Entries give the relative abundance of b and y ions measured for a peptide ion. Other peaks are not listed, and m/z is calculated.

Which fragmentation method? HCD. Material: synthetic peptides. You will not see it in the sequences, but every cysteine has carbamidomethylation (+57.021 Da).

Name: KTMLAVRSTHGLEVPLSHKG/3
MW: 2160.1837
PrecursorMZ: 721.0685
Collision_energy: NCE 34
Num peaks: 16
204.134 90 y2
230.150 28 b2
341.193 55 y3
428.225 40 y4
541.309 16 y5
591.824 35 b11^2
638.362 91 y6
648.366 28 b12^2
712.888 100 b13^2
737.430 27 y7
762.422 42 b14^2
844.466 29 y16^2
901.008 20 y17^2
966.528 31 y18^2
979.536 21 b18^2
1017.052 31 y19^2

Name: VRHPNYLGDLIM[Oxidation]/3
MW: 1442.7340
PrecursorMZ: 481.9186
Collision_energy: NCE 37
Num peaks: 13
166.053 100 y1
256.177 10 b2
279.137 8 y2
302.669 26 b5^2
384.201 27 b6^2
393.236 24 b3
440.743 12 b7^2
469.254 4 b8^2
526.767 41 b9^2
604.331 15 b5
767.395 13 b6
1052.527 82 b9
1165.611 8 b10

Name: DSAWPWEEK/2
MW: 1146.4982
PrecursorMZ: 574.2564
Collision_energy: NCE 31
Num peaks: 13
147.113 2 y1
203.066 8 b2
274.103 6 b3
276.155 5 y2
344.669 5 y5^2
405.198 8 y3
437.708 3 y6^2
460.183 4 b4
557.235 1 b5
591.277 9 y4
688.330 100 y5
874.409 24 y6
945.446 8 y7

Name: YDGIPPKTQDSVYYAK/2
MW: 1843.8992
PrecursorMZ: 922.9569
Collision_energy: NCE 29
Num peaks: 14
147.113 5 y1
218.150 5 y2
279.098 4 b2
336.119 20 b3
381.213 5 y3
449.203 5 b4
544.277 5 y4
601.806 4 y10^2
650.333 10 y11^2
698.859 100 y12^2
783.912 5 y14^2
1299.658 6 y11
1301.637 5 b12
1396.711 34 y12

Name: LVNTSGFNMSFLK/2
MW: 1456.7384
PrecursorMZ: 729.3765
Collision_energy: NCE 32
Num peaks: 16
147.113 30 y1
213.160 90 b2
260.197 20 y2
327.203 31 b3
407.265 20 y3
428.250 8 b4
494.297 39 y4
566.279 3 y10^2
625.338 22 y5
739.381 34 y6
886.449 25 y7
943.471 84 y8
1030.503 100 y9
1131.550 50 y10
1245.593 100 y11
1344.662 7 y12

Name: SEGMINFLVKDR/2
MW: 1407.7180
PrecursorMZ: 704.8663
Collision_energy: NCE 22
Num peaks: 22
175.119 25 y1
217.082 11 b2
274.103 21 b3
290.146 12 y2
405.144 24 b4
418.241 28 y3
502.798 14 y8^2
517.309 18 y4
518.228 16 b5
568.318 10 y9^2
596.829 100 y10^2
630.393 20 y5
632.271 4 b6
661.350 12 y11^2
777.462 21 y6
779.339 9 b7
891.505 67 y7
991.492 8 b9
1004.589 33 y8
1135.629 3 y9
1192.651 16 y10
1234.614 21 b11

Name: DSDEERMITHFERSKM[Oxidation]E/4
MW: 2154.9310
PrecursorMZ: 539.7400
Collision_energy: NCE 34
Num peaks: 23
148.060 49 y1
203.066 31 b2
295.096 11 y2
318.093 2 b3
360.503 2 y8^3
366.643 2 b6^2
394.185 3 y9^3
398.187 1 y6^2
423.191 3 y3
471.721 10 y7^2
527.594 8 y12^3
570.608 26 y13^3
590.774 26 y9^2
613.622 41 y14^3
647.316 6 y10^2
651.965 100 y15^3
666.324 4 y5
680.975 41 y16^3
712.837 3 y11^2
732.279 3 b6
795.367 7 y6
863.320 3 b7
942.435 13 y7

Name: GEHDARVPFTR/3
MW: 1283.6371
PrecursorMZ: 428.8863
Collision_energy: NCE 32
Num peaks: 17
175.119 15 y1
187.071 7 b2
260.648 10 y4^2
324.130 7 b3
333.651 13 b6^2
383.186 1 b7^2
388.232 2 y6^2
423.235 8 y3
423.751 100 y7^2
431.712 2 b8^2
439.157 9 b4
481.264 76 y8^2
505.246 2 b9^2
520.288 33 y4
549.794 60 y9^2
619.356 9 y5
666.295 1 b6

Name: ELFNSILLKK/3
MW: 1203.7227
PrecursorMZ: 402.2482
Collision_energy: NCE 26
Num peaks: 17
147.113 14 y1
194.650 1 y3^2
243.134 4 b2
251.192 6 y4^2
275.208 19 y2
307.734 4 y5^2
351.250 21 y6^2
388.292 24 y3
408.271 52 y7^2
481.805 100 y8^2
501.376 62 y4
504.245 1 b4
538.347 4 y9^2
591.277 3 b5
614.460 20 y5
701.492 44 y6
815.535 19 y7

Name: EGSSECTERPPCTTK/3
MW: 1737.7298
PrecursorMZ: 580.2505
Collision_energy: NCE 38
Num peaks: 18
147.113 30 y1
187.071 11 b2
248.160 26 y2
349.208 13 y3
430.226 13 y7^2
494.748 17 y8^2
545.271 49 y9^2
606.292 15 y5
625.287 100 y10^2
689.808 39 y11^2
703.344 49 y6
733.324 42 y12^2
776.840 13 y13^2
805.351 11 y14^2
859.445 8 y7
988.488 5 y8
1089.536 10 y9
1249.566 8 y10

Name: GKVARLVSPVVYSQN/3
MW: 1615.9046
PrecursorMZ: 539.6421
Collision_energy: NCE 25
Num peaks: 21
133.061 56 y1
186.124 3 b2
261.119 9 y2
285.192 1 b3
348.151 8 y3
362.745 1 b7^2
406.261 2 b8^2
454.787 5 b9^2
504.322 38 b10^2
511.215 4 y4
553.856 100 b11^2
610.283 2 y5
625.414 1 b6
635.388 58 b12^2
678.904 26 b13^2
724.483 5 b7
742.933 22 b14^2
811.515 4 b8
1007.636 6 b10
1106.704 10 b11
1269.768 1 b12

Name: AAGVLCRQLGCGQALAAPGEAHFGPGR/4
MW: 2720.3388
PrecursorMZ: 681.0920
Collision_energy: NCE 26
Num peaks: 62
143.081 11 b2
175.119 2 y1
200.103 18 b3
299.171 21 b4
329.193 3 y3
335.675 3 y6^2
342.170 2 y10^3
365.849 1 y11^3
371.193 4 y7^2
386.215 10 y4
412.255 6 b5
427.223 1 y13^3
428.727 4 b8^2
435.714 1 y8^2
450.902 1 y14^3
464.225 3 y9^2
485.269 3 b9^2
493.588 1 y15^3
512.752 100 y10^2
533.283 9 y5
548.270 42 y11^2
565.939 4 y17^3
572.286 2 b6
583.789 52 y12^2
584.946 1 y18^3
593.795 5 b11^2
622.305 4 b12^2
622.641 2 y19^3
640.331 40 y13^2
665.327 4 y20^3
670.342 5 y6
675.849 32 y14^2
686.335 16 b13^2
717.361 4 y21^3
721.853 18 b14^2
728.387 3 b7
739.879 3 y15^2
741.379 4 y7
768.389 8 y16^2
770.704 10 y22^3
778.395 4 b15^2
808.399 18 y23^3
813.914 1 b16^2
841.422 1 y24^3
848.405 3 y17^2
856.446 4 b8
860.429 6 y25^3
870.422 1 y8
876.915 6 y18^2
927.443 3 y9
969.530 8 b9
1024.496 29 y10
1026.509 7 b21^2
1095.533 6 y11
1166.570 6 y12
1168.573 1 b23^2
1186.582 2 b11
1243.603 2 b12
1279.654 2 y13
1350.691 1 y14
1371.662 1 b13
1442.699 1 b14

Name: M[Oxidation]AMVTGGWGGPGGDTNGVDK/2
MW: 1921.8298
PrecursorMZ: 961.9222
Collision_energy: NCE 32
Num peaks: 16
219.080 19 b2
262.140 27 y2
350.120 83 b3
418.230 21 y4
449.189 16 b4
550.236 13 b5
633.320 32 y6
748.347 12 y7
959.443 58 y10
1016.464 42 y11
1073.486 100 y12
1259.565 21 y13
1316.587 22 y14
1373.608 56 y15
1474.656 33 y16
1573.724 13 y17

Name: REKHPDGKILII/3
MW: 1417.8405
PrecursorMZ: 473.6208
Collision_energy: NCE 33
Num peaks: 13
132.102 100 y1
245.186 36 y2
286.151 13 b2
382.196 8 b6^2
414.246 33 b3
434.779 15 y8^2
474.754 73 b8^2
531.296 89 b9^2
551.305 93 b4
587.838 97 b10^2
644.380 17 b11^2
763.385 11 b6
948.501 8 b8